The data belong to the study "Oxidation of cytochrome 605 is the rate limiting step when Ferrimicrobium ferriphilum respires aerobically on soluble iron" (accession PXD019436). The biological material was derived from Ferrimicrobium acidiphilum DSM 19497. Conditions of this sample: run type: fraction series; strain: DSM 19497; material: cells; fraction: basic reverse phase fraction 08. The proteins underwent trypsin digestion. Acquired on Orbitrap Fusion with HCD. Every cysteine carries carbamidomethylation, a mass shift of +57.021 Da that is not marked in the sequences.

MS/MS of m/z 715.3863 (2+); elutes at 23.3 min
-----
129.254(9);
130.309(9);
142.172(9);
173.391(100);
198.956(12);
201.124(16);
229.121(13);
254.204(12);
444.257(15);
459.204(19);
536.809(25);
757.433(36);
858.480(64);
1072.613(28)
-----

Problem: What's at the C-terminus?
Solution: Arginine, written R.

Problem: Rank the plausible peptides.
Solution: DLETITGQKPATR
Match probability: 99%

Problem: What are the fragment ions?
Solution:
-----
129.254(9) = unassigned;
130.309(9) = unassigned;
142.172(9) = unassigned;
173.391(100) = unassigned;
198.956(12) = unassigned;
201.124(16) = a2;
229.121(13) = b2;
254.204(12) = unassigned;
444.257(15) = y4;
459.204(19) = b4;
536.809(25) = y10++;
757.433(36) = y7;
858.480(64) = y8;
1072.613(28) = y10
-----

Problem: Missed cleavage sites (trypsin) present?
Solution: No missed sites.

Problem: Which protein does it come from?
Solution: Large ribosomal subunit protein uL5 (rplE, A0A0D8FXN9), residues 63 to 75.

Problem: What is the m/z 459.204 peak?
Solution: The peak at m/z 459.204 is the ion b4, which here means the first 4 residues (DLET), charge 1+.